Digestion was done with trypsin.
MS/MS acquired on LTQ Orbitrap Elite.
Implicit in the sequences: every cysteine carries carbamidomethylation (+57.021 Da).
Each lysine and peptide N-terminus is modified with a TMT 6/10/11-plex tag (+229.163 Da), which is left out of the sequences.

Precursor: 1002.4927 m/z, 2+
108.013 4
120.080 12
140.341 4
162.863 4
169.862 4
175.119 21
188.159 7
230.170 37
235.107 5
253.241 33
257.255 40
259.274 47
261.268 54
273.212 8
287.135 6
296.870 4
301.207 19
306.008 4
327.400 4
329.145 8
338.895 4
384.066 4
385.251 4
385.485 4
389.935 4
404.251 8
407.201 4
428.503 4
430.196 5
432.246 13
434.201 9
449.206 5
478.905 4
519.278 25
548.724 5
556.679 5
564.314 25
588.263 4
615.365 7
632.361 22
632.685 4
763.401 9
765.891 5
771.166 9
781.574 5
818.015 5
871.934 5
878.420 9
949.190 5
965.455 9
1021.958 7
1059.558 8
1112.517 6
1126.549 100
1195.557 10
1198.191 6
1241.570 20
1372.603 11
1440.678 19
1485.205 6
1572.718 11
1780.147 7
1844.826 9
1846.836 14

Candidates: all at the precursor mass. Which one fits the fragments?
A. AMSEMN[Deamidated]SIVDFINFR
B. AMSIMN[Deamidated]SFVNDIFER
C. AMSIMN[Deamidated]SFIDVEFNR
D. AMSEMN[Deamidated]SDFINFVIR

B, sequence AMSIMN[Deamidated]SFVNDIFER.

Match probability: 99%
Peak annotations: 120.080: imm(F), 175.119: y1, 230.170: cleaved tag, 235.107: int(SF), 273.212: a1, 287.135: y2-NH3, 301.207: b1, 329.145: int(VND), 404.251: a2, 432.246: b2, 434.201: y3-NH3, 519.278: b3, 564.314: y4, 632.361: b4, 763.401: b5, 878.420: b6, 965.455: b7, 1112.517: b8, 1126.549: y9, 1241.570: y10, 1372.603: y11, 1440.678: b11, 1572.718: y13